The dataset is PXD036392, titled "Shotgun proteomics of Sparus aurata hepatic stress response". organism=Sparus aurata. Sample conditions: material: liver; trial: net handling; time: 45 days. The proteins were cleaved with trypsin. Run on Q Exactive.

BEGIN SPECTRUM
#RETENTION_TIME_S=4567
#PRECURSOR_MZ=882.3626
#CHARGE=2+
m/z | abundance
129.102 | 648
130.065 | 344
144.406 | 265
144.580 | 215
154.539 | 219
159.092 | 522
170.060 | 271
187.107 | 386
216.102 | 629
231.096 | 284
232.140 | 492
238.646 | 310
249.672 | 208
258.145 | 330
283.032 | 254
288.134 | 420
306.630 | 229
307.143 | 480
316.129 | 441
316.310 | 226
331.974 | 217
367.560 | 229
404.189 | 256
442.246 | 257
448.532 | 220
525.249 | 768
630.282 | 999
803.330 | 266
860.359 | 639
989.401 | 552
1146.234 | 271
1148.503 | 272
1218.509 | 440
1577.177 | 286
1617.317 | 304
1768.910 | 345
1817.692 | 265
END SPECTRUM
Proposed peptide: WETETQEGYDAFC(cam)K 0.99
Mods: carbamidomethylation on C13
Molecular formula: C77H106N18O28S
Calculated mass: 1762.7145 Da
Precursor mass error: -2.2 ppm
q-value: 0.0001
Protein match: Fatty acid-binding protein, liver-type (FABP6, A0A0E3EKN4)
Protein positions: 7-20
Precursor neutral mass: 1762.711 Da
Interpreted peaks: {"307.14": "y2", "525.25": "y4", "860.36": "y7", "989.40": "y8", "1218.51": "y10", "316.13": "b2", "129.10": "y1-H2O", "288.13": "a2", "159.09": "imm. W"}